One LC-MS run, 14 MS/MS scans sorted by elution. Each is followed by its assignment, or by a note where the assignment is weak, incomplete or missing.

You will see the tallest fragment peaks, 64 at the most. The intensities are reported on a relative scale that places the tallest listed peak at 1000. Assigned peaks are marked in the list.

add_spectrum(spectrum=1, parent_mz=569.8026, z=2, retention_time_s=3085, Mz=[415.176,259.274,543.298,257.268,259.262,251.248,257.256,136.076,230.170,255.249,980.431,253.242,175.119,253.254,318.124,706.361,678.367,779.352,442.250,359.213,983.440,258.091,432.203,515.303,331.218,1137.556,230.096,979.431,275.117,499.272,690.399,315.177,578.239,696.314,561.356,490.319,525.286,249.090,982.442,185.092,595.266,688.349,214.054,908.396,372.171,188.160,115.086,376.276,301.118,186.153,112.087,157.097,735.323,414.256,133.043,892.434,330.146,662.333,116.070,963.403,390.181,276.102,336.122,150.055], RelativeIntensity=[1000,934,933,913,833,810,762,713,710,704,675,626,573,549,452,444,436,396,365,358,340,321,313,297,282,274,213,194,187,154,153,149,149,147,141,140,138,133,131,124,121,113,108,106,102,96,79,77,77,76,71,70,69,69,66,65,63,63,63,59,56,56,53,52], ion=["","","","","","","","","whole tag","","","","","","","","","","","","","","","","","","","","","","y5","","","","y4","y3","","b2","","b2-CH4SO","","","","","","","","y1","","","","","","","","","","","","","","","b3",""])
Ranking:
#1 TM[+15.9949]SIEAGGK[+229.1629] | 85%
#2 anything else | 15%
Organism: Mytilus galloprovincialis

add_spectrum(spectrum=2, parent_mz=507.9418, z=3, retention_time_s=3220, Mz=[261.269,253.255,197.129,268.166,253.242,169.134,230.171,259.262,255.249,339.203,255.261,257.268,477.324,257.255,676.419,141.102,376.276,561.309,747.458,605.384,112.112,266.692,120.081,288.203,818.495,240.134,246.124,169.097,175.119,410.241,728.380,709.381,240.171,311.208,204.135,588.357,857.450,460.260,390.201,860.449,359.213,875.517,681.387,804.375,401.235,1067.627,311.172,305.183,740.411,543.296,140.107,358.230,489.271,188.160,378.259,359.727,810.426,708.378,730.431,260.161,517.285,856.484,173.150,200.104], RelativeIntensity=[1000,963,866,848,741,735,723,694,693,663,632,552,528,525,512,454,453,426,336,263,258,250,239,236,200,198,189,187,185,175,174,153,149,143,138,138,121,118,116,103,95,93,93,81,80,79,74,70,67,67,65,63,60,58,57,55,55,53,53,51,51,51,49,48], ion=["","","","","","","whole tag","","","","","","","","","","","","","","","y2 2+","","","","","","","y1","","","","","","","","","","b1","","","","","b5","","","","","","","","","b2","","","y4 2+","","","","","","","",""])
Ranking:
#1 [+229.1629]-C[+57.0215]VAEN[+0.9840]ADK[+229.1629]R | 35%
#2 anything else | 65%

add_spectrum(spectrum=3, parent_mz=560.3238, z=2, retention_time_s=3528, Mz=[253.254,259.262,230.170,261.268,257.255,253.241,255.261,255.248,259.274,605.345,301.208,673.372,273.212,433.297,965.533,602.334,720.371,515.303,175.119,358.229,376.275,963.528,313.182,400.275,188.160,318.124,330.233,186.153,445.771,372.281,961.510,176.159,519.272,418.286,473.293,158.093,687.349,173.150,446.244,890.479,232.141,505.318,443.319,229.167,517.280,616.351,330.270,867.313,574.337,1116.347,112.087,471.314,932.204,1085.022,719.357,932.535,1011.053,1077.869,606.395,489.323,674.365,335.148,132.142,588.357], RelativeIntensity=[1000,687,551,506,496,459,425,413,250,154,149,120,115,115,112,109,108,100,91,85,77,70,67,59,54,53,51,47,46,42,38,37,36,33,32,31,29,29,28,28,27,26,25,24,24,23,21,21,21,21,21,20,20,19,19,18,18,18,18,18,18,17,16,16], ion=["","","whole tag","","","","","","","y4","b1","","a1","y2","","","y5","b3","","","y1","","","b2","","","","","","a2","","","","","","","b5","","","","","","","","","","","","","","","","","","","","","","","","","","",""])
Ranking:
#1 [+229.1629]-AVN[+0.9840]GDGK[+229.1629] | 60%
#2 anything else | 40%

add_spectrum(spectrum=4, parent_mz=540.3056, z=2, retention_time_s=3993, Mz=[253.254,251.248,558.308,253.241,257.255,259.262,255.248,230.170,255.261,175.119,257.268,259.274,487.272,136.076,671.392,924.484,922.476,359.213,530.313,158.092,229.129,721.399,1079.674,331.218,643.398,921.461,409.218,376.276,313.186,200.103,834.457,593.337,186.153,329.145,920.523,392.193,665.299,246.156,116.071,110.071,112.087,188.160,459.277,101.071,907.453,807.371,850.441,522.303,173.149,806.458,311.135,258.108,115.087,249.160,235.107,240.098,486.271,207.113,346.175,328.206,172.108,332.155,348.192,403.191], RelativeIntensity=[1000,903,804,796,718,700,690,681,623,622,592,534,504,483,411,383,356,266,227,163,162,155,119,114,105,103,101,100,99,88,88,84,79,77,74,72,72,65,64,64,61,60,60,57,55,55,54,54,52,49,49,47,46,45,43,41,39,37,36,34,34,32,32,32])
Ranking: no peptide assigned

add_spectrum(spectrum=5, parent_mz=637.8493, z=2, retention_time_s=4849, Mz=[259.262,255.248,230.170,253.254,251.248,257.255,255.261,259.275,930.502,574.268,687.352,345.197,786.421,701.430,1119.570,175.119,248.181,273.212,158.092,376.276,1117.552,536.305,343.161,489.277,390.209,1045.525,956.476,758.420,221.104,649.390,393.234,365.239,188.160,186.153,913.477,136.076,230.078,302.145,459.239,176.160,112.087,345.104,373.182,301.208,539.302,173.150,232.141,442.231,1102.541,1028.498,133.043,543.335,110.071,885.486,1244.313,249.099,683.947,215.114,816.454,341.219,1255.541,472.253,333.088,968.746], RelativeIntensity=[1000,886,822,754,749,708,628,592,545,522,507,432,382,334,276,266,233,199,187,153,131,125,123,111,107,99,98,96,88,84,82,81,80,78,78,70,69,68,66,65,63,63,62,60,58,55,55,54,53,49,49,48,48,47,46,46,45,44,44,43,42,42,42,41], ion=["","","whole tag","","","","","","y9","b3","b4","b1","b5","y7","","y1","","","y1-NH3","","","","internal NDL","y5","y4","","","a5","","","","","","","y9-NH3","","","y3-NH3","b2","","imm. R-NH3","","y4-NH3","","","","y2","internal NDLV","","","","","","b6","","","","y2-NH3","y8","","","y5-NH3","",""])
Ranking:
#1 [+229.1629]-N[+0.9840]NDLVVASGR | 99%
Organism: Mytilus galloprovincialis

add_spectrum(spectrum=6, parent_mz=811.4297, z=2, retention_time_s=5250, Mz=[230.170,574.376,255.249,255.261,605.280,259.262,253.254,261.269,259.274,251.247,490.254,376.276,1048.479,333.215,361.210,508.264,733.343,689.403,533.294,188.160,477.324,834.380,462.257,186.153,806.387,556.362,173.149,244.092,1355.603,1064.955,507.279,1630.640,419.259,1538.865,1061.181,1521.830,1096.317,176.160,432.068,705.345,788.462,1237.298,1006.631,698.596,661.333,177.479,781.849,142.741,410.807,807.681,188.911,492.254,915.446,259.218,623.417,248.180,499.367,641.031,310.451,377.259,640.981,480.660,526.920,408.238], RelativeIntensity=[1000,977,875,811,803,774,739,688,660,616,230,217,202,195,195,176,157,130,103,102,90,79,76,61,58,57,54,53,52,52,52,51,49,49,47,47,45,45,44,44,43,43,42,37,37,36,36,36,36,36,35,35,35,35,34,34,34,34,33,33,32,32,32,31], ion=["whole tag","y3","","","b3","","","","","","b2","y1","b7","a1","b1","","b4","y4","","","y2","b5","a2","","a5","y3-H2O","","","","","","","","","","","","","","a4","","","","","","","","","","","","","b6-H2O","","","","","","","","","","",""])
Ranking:
#1 [+229.1629]-MEN[+0.9840]QTVDPTK[+229.1629] | 99%

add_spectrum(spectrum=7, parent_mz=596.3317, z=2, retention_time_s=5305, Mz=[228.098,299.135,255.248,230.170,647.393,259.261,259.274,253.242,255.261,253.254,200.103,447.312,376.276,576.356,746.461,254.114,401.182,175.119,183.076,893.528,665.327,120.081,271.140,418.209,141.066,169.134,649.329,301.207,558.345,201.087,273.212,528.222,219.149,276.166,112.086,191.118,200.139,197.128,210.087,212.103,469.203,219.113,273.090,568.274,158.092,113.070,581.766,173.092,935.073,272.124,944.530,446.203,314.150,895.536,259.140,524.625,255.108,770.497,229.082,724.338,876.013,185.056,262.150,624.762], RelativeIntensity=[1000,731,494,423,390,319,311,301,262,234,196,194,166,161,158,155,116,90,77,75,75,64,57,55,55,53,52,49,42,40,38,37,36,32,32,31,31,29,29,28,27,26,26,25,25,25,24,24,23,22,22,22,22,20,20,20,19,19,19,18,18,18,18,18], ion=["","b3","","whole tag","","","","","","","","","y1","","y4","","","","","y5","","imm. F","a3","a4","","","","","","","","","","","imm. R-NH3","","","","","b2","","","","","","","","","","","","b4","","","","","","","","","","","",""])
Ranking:
#1 NPSFVDRK[+229.1629] | 90%
Organism: Mytilus galloprovincialis

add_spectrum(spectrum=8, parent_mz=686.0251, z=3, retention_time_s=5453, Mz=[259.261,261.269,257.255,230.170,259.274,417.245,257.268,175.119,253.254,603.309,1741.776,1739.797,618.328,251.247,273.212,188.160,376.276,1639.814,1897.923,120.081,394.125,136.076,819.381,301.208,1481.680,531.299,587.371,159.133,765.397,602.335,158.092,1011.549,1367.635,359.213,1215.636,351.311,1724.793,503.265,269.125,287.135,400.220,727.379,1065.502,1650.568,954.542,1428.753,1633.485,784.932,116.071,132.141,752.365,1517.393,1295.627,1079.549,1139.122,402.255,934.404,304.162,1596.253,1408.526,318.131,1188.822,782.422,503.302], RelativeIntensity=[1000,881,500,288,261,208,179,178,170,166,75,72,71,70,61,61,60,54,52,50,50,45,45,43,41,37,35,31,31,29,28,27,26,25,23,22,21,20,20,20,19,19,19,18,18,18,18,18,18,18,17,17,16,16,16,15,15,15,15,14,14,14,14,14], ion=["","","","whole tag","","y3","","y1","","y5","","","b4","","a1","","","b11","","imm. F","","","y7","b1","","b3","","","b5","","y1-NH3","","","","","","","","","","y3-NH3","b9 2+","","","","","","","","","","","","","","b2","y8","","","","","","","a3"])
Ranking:
#1 [+229.1629]-ATESFK[+229.1629]DTDADVE[+14.0157]R | 20%
#2 [+229.1629]-ATESFK[+229.1629]DTDAD[+14.0157]VER | 10%
#3 anything else | 70%
Localization is not certain.

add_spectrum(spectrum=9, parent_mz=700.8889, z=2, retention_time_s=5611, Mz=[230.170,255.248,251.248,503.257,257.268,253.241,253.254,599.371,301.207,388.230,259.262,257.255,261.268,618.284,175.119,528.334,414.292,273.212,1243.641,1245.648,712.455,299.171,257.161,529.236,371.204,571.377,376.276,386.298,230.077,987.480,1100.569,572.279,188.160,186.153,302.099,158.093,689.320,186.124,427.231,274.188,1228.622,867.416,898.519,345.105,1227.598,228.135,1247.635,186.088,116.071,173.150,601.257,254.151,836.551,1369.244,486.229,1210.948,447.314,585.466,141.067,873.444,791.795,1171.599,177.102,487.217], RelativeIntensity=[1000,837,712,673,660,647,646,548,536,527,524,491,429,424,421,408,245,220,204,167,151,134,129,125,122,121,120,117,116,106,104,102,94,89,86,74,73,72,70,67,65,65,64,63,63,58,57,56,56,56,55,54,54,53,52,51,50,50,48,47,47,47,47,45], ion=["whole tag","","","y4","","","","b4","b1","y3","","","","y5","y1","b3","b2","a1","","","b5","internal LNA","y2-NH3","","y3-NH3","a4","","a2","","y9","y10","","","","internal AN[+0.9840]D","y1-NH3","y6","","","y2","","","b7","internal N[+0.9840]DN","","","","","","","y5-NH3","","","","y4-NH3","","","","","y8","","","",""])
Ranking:
#1 [+229.1629]-ALNAIAN[+0.9840]DNVR | 99%
Organism: Mytilus galloprovincialis

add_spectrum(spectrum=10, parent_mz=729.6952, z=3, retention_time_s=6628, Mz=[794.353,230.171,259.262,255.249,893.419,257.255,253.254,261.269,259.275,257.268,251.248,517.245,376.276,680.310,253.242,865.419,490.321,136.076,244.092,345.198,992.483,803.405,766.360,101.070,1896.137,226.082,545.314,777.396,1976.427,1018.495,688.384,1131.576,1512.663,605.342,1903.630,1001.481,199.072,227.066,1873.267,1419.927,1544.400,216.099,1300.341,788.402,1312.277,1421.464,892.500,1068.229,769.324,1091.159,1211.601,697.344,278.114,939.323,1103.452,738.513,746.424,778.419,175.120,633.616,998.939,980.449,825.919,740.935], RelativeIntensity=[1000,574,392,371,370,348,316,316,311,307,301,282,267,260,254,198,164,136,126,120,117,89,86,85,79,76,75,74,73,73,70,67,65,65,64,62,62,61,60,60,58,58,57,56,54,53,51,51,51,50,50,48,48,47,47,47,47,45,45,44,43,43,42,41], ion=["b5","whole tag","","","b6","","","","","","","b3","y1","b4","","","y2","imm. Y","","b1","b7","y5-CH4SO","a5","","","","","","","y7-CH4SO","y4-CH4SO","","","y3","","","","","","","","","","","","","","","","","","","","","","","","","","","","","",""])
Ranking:
#1 [+229.1629]-N[+0.9840]GDYNVVINTDM[+15.9949]N[+0.9840]NK[+229.1629] | 85%
#2 [+229.1629]-N[+0.9840]GDYNVVIN[+0.9840]TDM[+15.9949]NNK[+229.1629] | 10%
Localization is not certain.
Organism: Mytilus galloprovincialis

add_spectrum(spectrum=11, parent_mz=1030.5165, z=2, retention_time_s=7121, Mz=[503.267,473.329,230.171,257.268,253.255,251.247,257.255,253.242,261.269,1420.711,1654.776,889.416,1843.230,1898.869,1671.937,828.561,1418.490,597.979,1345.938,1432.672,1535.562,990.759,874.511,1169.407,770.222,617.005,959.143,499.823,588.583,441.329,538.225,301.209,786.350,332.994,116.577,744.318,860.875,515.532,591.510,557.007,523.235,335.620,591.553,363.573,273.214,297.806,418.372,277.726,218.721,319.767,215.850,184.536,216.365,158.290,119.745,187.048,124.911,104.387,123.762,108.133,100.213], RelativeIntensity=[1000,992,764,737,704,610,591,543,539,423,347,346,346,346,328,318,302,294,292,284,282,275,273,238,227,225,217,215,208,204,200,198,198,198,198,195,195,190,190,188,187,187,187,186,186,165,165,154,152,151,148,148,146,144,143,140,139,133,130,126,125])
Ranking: no confident match

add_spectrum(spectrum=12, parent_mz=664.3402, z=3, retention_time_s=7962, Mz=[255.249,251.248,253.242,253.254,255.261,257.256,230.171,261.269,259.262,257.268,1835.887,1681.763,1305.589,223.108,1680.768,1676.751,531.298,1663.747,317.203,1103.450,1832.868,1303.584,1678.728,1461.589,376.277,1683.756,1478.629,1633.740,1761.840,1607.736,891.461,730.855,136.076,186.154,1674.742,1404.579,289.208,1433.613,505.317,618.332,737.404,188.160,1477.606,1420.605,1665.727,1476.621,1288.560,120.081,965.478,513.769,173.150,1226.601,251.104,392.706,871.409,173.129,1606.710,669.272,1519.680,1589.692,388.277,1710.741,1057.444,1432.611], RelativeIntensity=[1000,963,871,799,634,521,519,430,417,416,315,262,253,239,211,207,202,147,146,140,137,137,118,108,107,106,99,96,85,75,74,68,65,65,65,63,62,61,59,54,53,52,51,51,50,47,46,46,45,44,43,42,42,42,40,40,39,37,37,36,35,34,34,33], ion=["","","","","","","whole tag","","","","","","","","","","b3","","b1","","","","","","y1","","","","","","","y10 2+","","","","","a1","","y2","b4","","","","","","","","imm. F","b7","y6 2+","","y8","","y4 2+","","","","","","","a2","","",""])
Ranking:
#1 [+229.1629]-SVDSFAEIEEQEK[+229.1629] with a sodium ion in place of a proton (+21.982 Da); the site is not settled | 30%
#2 anything else | 70%

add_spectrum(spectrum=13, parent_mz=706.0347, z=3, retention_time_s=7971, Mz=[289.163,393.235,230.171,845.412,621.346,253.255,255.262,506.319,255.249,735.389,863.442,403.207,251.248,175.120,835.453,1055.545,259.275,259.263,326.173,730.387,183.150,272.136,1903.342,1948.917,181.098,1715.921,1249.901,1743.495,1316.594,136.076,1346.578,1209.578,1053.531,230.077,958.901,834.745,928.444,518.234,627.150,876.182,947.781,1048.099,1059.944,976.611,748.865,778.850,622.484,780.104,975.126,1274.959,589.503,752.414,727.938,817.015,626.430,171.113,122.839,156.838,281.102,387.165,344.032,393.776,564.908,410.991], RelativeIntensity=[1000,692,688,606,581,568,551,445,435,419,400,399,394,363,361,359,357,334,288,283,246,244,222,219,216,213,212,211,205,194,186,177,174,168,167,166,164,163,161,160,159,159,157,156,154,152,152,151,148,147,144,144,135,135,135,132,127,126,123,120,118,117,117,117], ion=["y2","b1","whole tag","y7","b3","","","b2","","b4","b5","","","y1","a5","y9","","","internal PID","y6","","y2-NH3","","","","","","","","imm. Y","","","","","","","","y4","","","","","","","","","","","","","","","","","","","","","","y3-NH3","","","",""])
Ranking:
#1 [+229.1629]-YIN[+0.9840]NQPTPIDIVNN[+0.9840]NR | 50%
#2 [+229.1629]-YIN[+0.9840]NQPTPIDIVN[+0.9840]NNR | 50%
Localization is not certain.
Organism: Mytilus galloprovincialis

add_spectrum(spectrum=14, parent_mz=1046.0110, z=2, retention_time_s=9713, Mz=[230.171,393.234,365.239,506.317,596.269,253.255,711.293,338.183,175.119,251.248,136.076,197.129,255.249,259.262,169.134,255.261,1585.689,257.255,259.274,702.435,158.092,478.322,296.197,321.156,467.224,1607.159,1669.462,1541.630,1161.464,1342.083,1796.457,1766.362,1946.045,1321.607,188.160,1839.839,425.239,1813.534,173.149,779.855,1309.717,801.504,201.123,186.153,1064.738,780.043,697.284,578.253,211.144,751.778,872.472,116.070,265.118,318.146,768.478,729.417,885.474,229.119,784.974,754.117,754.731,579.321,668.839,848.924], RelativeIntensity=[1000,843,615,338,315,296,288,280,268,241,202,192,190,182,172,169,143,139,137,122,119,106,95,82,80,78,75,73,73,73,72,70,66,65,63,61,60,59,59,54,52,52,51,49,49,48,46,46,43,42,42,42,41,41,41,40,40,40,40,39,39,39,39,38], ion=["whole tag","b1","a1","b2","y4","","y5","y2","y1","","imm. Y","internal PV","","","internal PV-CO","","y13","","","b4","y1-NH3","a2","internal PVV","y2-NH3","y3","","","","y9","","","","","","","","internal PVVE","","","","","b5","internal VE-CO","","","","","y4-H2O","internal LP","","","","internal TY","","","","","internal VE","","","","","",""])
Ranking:
#1 [+229.1629]-YLPVVEATYDDEEYR | 99%
Organism: Mytilus galloprovincialis
Termini: one end was not made by the enzyme

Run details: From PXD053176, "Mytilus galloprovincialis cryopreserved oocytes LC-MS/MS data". Organism(s): Mytilus galloprovincialis. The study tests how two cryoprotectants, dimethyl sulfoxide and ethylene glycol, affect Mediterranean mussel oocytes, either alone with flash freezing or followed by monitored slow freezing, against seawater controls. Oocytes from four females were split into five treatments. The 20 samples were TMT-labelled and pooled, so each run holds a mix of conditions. Protease used: trypsin. MS instrument: LTQ Orbitrap Elite.